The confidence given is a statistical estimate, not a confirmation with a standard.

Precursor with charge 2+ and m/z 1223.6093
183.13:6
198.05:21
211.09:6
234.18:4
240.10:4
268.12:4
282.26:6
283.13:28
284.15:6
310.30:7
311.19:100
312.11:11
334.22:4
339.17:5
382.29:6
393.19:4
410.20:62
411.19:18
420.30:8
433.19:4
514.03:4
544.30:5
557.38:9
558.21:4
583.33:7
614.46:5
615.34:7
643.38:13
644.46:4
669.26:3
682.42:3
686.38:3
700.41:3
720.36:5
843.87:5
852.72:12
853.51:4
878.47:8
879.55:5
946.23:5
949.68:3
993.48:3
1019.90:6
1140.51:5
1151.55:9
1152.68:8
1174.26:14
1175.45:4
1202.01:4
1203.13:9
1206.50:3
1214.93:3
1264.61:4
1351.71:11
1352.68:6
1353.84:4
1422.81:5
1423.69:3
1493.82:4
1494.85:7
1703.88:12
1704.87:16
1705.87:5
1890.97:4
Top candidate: (+43.01)-GPLVFGEPIAASLGTDGTHYWSK (90%)
Elemental formula: C112H164N28O34 | Precursor error: +3.1 ppm | Backbone bonds with an ion: 17 of 22 | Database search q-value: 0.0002 | From protein: Dihydropyrimidinase-related protein 1 (Crmp1, P97427) | Protein positions: 271-293 | Protein's organism: Mus musculus | Measured neutral mass: 2445.204 Da | Order taken from the database: G1-P2, P8-I9, G14-T15, G17-T18, S22-K23
Ion assignments: {"b2": 198.05, "y2": 234.18, "a3": 283.13, "b3": 311.19, "a4": 382.29, "b4": 410.20, "b4 M+1": 411.19, "y3": 420.30, "b5": 557.38, "b5 M+1": 558.21, "y4": 583.33, "b6": 614.46, "y5": 720.36, "y16^2": 852.72, "y7": 878.47, "y7 M+1": 879.55, "y8": 993.48, "y10": 1151.55, "y10 M+1": 1152.68, "y11": 1264.61, "y12": 1351.71, "y13": 1422.81, "y13 M+1": 1423.69, "y14": 1493.82, "y16": 1703.88, "y16 M+1": 1704.87}

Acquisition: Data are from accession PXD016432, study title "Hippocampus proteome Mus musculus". Biological source: Mus musculus. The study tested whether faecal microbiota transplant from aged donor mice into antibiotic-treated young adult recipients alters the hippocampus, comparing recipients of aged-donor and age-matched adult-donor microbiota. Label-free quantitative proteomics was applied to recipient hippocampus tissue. The enzyme used for digestion was trypsin. Mass spectrometer: Orbitrap Fusion ETD. Fragmentation method: HCD. Expect fragment mass errors of up to 0.5 m/z.